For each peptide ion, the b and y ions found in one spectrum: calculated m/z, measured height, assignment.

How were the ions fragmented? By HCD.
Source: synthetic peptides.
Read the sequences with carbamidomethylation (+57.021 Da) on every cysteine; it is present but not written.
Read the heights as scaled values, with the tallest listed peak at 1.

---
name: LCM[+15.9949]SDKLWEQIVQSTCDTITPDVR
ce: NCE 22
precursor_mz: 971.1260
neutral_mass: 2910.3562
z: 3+
peaks:
  274.187: 0.30  # y2
  486.267: 0.90  # y4
  587.315: 1.00  # y5
  654.292: 0.53  # b10^2
  696.825: 0.30  # y12^2
  700.399: 0.18  # y6
  710.834: 0.37  # b11^2
  760.368: 0.27  # b12^2
  824.397: 0.42  # b13^2
  916.473: 0.34  # y8
  1076.504: 0.27  # y9
  1179.517: 0.25  # b9
  1213.555: 0.31  # b20^2
  1264.584: 0.44  # y11
  1392.642: 0.34  # y12

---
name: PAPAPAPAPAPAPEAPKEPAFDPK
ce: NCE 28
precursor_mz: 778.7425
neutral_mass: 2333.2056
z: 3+
peaks:
  147.113: 0.07  # y1
  169.097: 0.50  # b2
  244.166: 1.00  # y2
  266.150: 0.21  # b3
  337.187: 0.92  # b4
  434.240: 0.06  # b5
  505.277: 0.31  # b6
  514.774: 0.06  # y9^2
  550.293: 0.06  # y10^2
  602.330: 0.02  # b7
  663.340: 0.15  # y12^2
  673.367: 0.16  # b8
  674.351: 0.12  # y6
  747.385: 0.25  # y14^2
  803.393: 0.06  # y7
  831.430: 0.36  # y16^2
  841.457: 0.15  # b10
  915.475: 0.60  # y18^2
  950.994: 0.07  # y19^2
  999.520: 0.63  # y20^2
  1009.547: 0.10  # b12
  1028.541: 0.09  # y9
  1035.039: 0.06  # y21^2
  1046.031: 0.23  # b22^2
  1083.565: 0.16  # y22^2
  1325.674: 0.05  # y12
  1493.763: 0.04  # y14

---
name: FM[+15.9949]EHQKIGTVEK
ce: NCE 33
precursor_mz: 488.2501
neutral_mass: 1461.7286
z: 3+
peaks:
  147.113: 1.00  # y1
  276.155: 0.31  # y2
  295.111: 0.11  # b2
  375.224: 0.11  # y3
  409.187: 0.22  # b6^2
  465.729: 0.10  # b7^2
  520.298: 0.27  # y9^2
  533.293: 0.79  # y5
  544.763: 0.11  # b9^2
  584.820: 0.40  # y10^2
  646.377: 0.37  # y6
  658.337: 0.46  # y11^2
  774.472: 0.13  # y7

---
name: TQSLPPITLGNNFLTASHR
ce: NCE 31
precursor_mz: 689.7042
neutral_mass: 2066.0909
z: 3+
peaks:
  175.119: 0.03  # y1
  230.114: 0.19  # b2
  286.151: 0.01  # y5^2
  317.146: 0.10  # b3
  399.210: 0.03  # y3
  430.230: 0.01  # b4
  470.247: 0.03  # y4
  473.249: 0.01  # y8^2
  527.282: 0.01  # b5
  558.781: 0.01  # y10^2
  571.295: 0.07  # y5
  615.323: 0.01  # y11^2
  665.847: 0.02  # y12^2
  684.379: 0.06  # y6
  722.389: 0.01  # y13^2
  737.419: 0.01  # b7
  770.915: 0.07  # y14^2
  819.442: 1.00  # y15^2
  831.447: 0.03  # y7
  838.467: 0.01  # b8
  875.984: 0.01  # y16^2
  919.500: 0.01  # y17^2
  945.490: 0.02  # y8
  1059.533: 0.02  # y9
  1116.554: 0.08  # y10
  1229.639: 0.03  # y11
  1330.686: 0.04  # y12
  1443.770: 0.01  # y13
  1540.823: 0.03  # y14

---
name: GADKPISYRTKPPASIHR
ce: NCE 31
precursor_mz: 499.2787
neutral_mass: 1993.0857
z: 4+
peaks:
  129.066: 0.21  # b2
  175.119: 0.28  # y1
  195.115: 0.04  # y5^3
  244.093: 0.05  # b3
  312.178: 0.14  # y2
  340.696: 0.07  # y6^2
  389.222: 0.39  # y7^2
  416.714: 0.04  # b8^2
  425.262: 0.12  # y3
  438.910: 0.15  # b12^3
  471.261: 0.12  # b13^3
  471.597: 0.15  # y12^3
  494.940: 0.20  # b14^3
  512.294: 0.44  # y4
  541.642: 1.00  # y14^3
  583.331: 0.31  # y5
  584.341: 0.27  # y15^3
  607.332: 0.13  # b17^3
  609.336: 0.25  # b11^2
  622.683: 0.24  # y16^3
  663.375: 0.07  # y11^2
  680.384: 0.22  # y6
  706.891: 0.19  # y12^2
  811.960: 0.30  # y14^2

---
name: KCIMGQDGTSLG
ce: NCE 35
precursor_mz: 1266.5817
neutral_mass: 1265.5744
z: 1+
peaks:
  189.123: 0.04  # y2
  289.133: 0.47  # b2
  402.217: 0.57  # b3
  533.257: 0.64  # b4
  549.251: 0.07  # y6
  590.279: 0.33  # b5
  677.310: 0.07  # y7
  718.337: 0.56  # b6
  734.332: 0.10  # y8
  833.364: 1.00  # b7
  865.372: 0.13  # y9
  890.386: 0.16  # b8
  978.456: 0.04  # y10
  991.434: 0.27  # b9
  1078.466: 0.27  # b10
  1191.550: 0.24  # b11

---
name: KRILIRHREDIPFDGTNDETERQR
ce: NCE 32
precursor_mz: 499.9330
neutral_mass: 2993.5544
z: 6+
peaks:
  175.119: 0.14  # y1
  230.143: 0.04  # y3^2
  294.664: 0.02  # y4^2
  303.178: 0.02  # y2
  345.188: 0.16  # y5^2
  383.515: 0.01  # y9^3
  390.782: 0.02  # b6^2
  401.591: 0.01  # b9^3
  409.709: 0.23  # y6^2
  439.934: 1.00  # b10^3
  459.279: 0.01  # y3
  467.223: 0.30  # y7^2
  477.628: 0.57  # b11^3
  509.979: 0.11  # b12^3
  524.244: 0.43  # y8^2
  559.002: 0.23  # b13^3
  574.768: 0.06  # y9^2
  597.344: 0.26  # b14^3
  603.279: 0.08  # y10^2
  616.352: 0.20  # b15^3
  650.034: 0.02  # b16^3
  659.397: 0.05  # b10^2
  660.792: 0.05  # y11^2

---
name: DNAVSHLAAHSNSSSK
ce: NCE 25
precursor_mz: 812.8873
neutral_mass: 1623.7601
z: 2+
peaks:
  230.077: 0.14  # b2
  234.145: 0.14  # y2
  301.114: 0.56  # b3
  321.177: 0.16  # y3
  400.183: 0.19  # b4
  408.209: 0.13  # y4
  569.784: 0.38  # y11^2
  609.284: 0.33  # y6
  609.286: 0.33  # b12^2
  613.300: 0.63  # y12^2
  624.274: 0.26  # b6
  662.834: 0.38  # y13^2
  696.319: 0.18  # b14^2
  698.352: 0.52  # y14^2
  737.358: 0.59  # b7
  739.835: 0.21  # b15^2
  746.343: 0.40  # y7
  755.374: 0.96  # y15^2
  808.395: 0.46  # b8
  817.380: 0.49  # y8
  879.432: 0.24  # b9
  888.417: 1.00  # y9
  1001.501: 0.53  # y10
  1016.491: 0.33  # b10
  1138.560: 0.31  # y11
  1217.566: 0.18  # b12
  1225.592: 0.81  # y12

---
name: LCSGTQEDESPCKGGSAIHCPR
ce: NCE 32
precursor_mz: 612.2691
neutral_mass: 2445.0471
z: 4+
peaks:
  175.119: 0.13  # y1
  272.172: 0.21  # y2
  274.122: 0.70  # b2
  285.134: 0.29  # y4^2
  341.676: 0.07  # y5^2
  361.154: 0.07  # b3
  432.202: 0.34  # y3
  447.217: 0.23  # y12^3
  476.227: 0.20  # y13^3
  477.732: 0.15  # y9^2
  519.242: 0.11  # y14^3
  541.780: 0.08  # y10^2
  557.584: 0.10  # y15^3
  569.261: 0.57  # y4
  600.598: 0.24  # y16^3
  643.284: 0.17  # y17^3
  670.322: 1.00  # y12^2
  676.967: 0.35  # y18^3
  682.345: 0.18  # y5
  695.974: 0.23  # y19^3
  713.838: 0.55  # y13^2
  724.985: 0.90  # y20^3
  725.635: 0.70  # b20^3
  753.382: 0.14  # y6
  778.328: 0.71  # y21^3
  778.359: 0.71  # y14^2
  835.872: 0.70  # y15^2
  900.394: 0.81  # y16^2
  954.457: 0.24  # y9
  964.423: 0.32  # y17^2

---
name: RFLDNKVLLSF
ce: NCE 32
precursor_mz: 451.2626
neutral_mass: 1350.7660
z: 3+
peaks:
  166.086: 1.00  # y1
  253.118: 0.33  # y2
  304.177: 0.06  # b2
  387.716: 0.05  # b6^2
  417.261: 0.11  # b3
  437.251: 0.12  # b7^2
  493.793: 0.13  # b8^2
  532.288: 0.38  # b4
  646.331: 0.21  # b5
  774.426: 0.18  # b6
  873.494: 0.08  # b7
  986.578: 0.03  # b8

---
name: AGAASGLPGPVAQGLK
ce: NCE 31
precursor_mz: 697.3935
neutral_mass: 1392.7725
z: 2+
peaks:
  129.066: 0.02  # b2
  147.113: 0.04  # y1
  200.103: 0.09  # b3
  260.197: 0.01  # y2
  271.140: 0.05  # b4
  317.218: 0.02  # y3
  358.172: 0.02  # b5
  415.194: 0.08  # b6
  433.758: 0.06  # y9^2
  445.277: 0.03  # y4
  516.314: 0.04  # y5
  528.278: 0.12  # b7
  625.330: 0.01  # b8
  712.435: 0.04  # y7
  769.457: 0.04  # y8
  866.509: 1.00  # y9
  979.594: 0.03  # y10
  1036.615: 0.08  # y11
  1123.647: 0.09  # y12
  1194.684: 0.01  # y13